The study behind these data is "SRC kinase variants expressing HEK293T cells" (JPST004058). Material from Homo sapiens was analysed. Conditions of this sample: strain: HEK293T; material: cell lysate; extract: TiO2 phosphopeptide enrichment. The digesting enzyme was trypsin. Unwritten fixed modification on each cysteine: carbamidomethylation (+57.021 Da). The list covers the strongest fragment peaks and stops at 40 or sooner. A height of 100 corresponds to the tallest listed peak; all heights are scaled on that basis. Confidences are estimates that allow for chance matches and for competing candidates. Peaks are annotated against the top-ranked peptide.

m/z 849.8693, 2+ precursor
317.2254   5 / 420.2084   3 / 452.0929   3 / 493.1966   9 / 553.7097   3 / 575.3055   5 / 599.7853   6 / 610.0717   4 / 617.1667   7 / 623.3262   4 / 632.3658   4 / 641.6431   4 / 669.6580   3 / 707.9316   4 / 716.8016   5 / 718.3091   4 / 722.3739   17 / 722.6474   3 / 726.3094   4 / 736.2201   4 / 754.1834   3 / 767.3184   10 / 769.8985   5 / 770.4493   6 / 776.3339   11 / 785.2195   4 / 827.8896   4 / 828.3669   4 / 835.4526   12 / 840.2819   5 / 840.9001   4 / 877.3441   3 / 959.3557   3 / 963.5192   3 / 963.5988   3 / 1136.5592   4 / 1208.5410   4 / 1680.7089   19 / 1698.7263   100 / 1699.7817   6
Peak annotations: p = 1698.7263, y6 = 722.3739, y7 = 835.4526, y12²⁺ = 776.3339, y12-H2O²⁺ = 767.3184, b4 = 493.1966, y11-H2O²⁺ = 716.8016, y5 = 575.3055, b5 = 736.2201, y8 = 963.5192, b7-H2O = 959.3557
Proposed sequence: FTDEY[+79.9663]QLFEELGK [0.98]
Monoisotopic mass: 1697.7226 Da; Explained intensity: 57%; Bonds covered: 6 of 12; Protein match: Calcium/calmodulin-dependent protein kinase type II subunit delta (CAMK2D, Q13557); Location: 10-22; Taxon: Homo sapiens; Residues whose order the peaks leave open: T2-E4, E9-K13